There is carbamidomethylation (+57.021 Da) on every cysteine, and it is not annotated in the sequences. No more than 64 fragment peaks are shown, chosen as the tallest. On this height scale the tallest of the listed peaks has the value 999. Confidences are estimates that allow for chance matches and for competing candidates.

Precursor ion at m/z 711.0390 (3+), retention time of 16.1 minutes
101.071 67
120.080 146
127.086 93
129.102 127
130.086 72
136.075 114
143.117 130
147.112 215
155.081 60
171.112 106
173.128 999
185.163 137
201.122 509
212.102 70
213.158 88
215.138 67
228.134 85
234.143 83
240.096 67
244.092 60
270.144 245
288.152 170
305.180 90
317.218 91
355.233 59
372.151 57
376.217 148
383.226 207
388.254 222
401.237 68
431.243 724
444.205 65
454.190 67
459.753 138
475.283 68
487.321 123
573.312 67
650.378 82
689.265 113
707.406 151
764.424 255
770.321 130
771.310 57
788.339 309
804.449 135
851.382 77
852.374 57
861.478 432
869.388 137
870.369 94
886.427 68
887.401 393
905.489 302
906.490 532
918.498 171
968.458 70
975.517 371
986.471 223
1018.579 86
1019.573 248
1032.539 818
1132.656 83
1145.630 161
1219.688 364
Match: STEQQDVVVIGGGPGGYVAGIK (0.99)
Modifications: none; Matched intensity: 58%; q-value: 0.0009; Source protein: Dihydrolipoyl dehydrogenase, mitochondrial (lpd, Q54EW8); Termini: one end was not made by the enzyme; Order not fixed by the main ion series: S1-D6, G20-I21
Assigned peaks: [(1032.539, "y12"), (431.243, "y9++"), (861.478, "y9"), (887.401, "b8"), (975.517, "y11"), (788.339, "b7"), (764.424, "y8"), (986.471, "b9"), (388.254, "y4"), (147.112, "y1"), (918.498, "y10"), (1145.630, "y13"), (707.406, "y7"), (459.753, "y10++"), (869.388, "b8-H2O"), (185.163, "internal VI-CO"), (770.321, "b7-H2O"), (143.117, "internal IG-CO"), (129.102, "y1-H2O"), (487.321, "y5"), (136.075, "Imm-Y"), (689.265, "b6"), (171.112, "internal IG"), (870.369, "b8-NH3"), (127.086, "internal GP-CO"), (317.218, "y3"), (213.158, "internal VI"), (228.134, "internal IGG"), (650.378, "y6"), (130.086, "y1-NH3"), (212.102, "internal GGP"), (968.458, "b9-H2O"), (573.312, "y13++"), (101.071, "Imm-Q"), (155.081, "internal GP"), (244.092, "internal QD"), (372.151, "internal QQD"), (771.310, "b7-NH3")]

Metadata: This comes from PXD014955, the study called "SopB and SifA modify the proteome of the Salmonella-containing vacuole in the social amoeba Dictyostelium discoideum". Organisms in this study: Dictyostelium discoideum and Salmonella enterica subsp. enterica serovar Typhimurium str. 14028S. The sample: fraction: gel slice 5. Digest: trypsin. Setup: Q Exactive, HCD.